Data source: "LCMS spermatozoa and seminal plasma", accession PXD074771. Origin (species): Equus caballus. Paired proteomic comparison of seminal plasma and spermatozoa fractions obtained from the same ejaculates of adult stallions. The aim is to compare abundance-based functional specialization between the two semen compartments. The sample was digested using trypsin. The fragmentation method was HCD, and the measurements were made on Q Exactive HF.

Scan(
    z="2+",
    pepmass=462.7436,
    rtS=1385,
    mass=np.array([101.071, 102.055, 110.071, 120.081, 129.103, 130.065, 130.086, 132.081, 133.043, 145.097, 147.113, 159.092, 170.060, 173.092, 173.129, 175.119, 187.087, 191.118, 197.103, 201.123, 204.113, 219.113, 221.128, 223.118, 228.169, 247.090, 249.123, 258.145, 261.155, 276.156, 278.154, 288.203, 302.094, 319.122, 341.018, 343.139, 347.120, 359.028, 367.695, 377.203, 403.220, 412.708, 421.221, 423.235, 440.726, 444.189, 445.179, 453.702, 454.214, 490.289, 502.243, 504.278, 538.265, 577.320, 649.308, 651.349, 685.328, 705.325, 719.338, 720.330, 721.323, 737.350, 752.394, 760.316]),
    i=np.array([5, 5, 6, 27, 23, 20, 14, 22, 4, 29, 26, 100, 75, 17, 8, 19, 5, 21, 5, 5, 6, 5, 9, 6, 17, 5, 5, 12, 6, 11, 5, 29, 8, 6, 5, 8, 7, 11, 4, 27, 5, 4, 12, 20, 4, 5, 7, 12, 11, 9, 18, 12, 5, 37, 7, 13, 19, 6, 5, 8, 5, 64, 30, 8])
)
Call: TATFTDIR - 0.99
Mods: none
Error: +1.5 ppm
Share of listed intensity explained: 19%
Bond coverage: 5 of 7
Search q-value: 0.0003
Species: Equus caballus
Residues the ladder does not order: T1-A2, T5-D6
Peak labels: 175.119 y1 +R, 288.203 y2 +I, 504.278 y4 +TD, 651.349 y5 +F, 752.394 y6 +T, 173.092 b2 +TA, 367.695 y6-H2O 2+, 145.097 a2, 120.081 Imm-F
Apparently also in the isolation window: WC[+57.0215]SLTEK, 2+, precursor 462.22. Ions: 147.113 y1, 276.156 y2, 347.120 b2, 377.203 y3, 490.289 y4, 577.320 y5, 737.350 y6